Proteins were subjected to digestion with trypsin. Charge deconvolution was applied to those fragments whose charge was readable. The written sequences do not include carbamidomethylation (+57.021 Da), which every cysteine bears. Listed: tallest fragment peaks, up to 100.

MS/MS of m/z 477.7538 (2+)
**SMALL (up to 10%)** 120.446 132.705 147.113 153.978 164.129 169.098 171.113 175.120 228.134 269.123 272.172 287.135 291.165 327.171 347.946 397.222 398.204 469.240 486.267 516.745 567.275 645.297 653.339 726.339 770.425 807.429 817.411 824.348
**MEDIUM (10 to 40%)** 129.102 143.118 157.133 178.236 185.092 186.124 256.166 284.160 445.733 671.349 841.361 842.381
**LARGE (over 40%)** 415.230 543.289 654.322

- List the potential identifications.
  1. (ac)-AAVQGAPGNK (99%)

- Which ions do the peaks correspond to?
  147.11 → y1
415.23 → y4
486.27 → y5
543.29 → y6
671.35 → y7
770.43 → y8
185.09 → b2
284.16 → b3
469.24 → b5
129.10 → y1-H2O
397.22 → y4-H2O
398.20 → y4-NH3
654.32 → y7-NH3
256.17 → a3
143.12 → int(AV-CO)
169.10 → int(AP)
171.11 → int(AV)
228.13 → int(VQ)
269.12 → int(PGN)

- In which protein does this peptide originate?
  Cleavage and polyadenylation specificity factor subunit 5 (LOC118281210, A0A2H1WRK1, Spodoptera frugiperda), residues 2 to 11; it is shared, with other genes numbering 1.